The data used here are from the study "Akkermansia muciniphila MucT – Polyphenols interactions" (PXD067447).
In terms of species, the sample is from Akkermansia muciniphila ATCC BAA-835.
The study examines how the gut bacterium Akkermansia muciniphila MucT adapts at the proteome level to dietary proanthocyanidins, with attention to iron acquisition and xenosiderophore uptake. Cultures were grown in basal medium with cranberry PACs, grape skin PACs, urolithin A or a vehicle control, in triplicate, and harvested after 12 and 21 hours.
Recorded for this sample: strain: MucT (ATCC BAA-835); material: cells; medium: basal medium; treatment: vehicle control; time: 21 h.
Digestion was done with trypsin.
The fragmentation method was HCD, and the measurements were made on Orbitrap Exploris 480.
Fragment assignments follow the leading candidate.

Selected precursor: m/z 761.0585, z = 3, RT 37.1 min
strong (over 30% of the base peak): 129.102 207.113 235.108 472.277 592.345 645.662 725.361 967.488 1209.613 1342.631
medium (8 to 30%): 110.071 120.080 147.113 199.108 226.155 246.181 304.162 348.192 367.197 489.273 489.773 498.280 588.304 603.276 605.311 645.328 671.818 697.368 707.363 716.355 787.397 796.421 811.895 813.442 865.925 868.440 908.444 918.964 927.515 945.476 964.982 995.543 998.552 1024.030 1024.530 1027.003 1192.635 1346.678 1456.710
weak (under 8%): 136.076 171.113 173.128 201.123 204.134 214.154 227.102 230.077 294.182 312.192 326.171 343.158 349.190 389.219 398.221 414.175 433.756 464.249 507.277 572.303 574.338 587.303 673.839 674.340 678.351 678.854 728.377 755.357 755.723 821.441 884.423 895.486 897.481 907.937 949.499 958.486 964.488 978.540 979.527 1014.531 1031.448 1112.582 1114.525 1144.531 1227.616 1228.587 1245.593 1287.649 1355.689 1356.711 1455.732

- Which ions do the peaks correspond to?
  147.113: y1 | 204.134: y2 | 367.197: y3 | 592.345: y5 | 949.499: y8 | 1209.613: y10 | 605.311: y10++ | 1346.678: y11 | 673.839: y11++ | 811.895: y13++ | 868.440: y14++ | 918.964: y15++ | 967.488: y16++ | 645.328: y16+++ | 1024.030: y17++ | 235.108: b2 | 348.192: b3 | 129.102: y1-H2O | 958.486: y16-H2O++ | 207.113: a2 | 171.113: int PT-CO | 199.108: int PT | 226.155: int PK | 294.182: int LPT-H2O | 312.192: int LPT | 326.171: int IDP | 389.219: int PKY | 414.175: int FEH | 588.304: int PTIFE | 725.361: int PTIFEH | 110.071: imm H | 120.080: imm F | 136.076: imm Y | 645.662: y16+++ M+1 | 674.340: y11++ M+1 | 1024.530: y17++ M+1

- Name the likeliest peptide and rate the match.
  SFLPTIFEHPYEIDPKYGK
How sure: secure, 99%
Probably co-isolated: QLVKTGADVTVLDNMVYGHAGALVDPEVK, charge 4, m/z 760.65; its peaks: 246.181: y2 | 472.277: y4 | 587.303: y5 | 813.442: b8 | 927.515: y9 | 998.552: y10 | 1192.635: y12 | 1355.689: y13